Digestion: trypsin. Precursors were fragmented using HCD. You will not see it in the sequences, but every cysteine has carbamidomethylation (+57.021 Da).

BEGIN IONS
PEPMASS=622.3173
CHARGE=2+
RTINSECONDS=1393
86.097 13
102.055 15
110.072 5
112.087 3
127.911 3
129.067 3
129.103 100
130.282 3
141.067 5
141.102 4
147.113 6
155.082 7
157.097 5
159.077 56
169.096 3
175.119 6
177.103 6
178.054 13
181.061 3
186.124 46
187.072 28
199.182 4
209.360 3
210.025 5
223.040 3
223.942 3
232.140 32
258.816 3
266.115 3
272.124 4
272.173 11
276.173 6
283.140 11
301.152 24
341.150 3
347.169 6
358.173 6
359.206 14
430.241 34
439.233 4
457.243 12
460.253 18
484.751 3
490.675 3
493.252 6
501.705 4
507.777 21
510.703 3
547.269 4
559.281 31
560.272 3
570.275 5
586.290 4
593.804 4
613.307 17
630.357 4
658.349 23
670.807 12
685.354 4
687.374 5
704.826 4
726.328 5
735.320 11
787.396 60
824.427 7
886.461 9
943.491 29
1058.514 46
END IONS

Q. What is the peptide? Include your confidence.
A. {"GKDGVEVEAPSR": "confident, 99%"}

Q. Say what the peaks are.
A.
102.06 Imm-E
112.09 Imm-R-17
129.10 int(GV-28)
157.10 int(GV)
169.10 b2-17
175.12 y1
186.12 b2
272.12 int(DGV)
283.14 b3-18
301.15 b3
341.15 b4-17
358.17 b4
359.21 y3
430.24 y4
439.23 b5-18
457.24 b5
559.28 y5
586.29 b6
593.80 y11^2+
613.31 precursor-18^2+
658.35 y6
685.35 b7
787.40 y7
886.46 y8
943.49 y9
1058.51 y10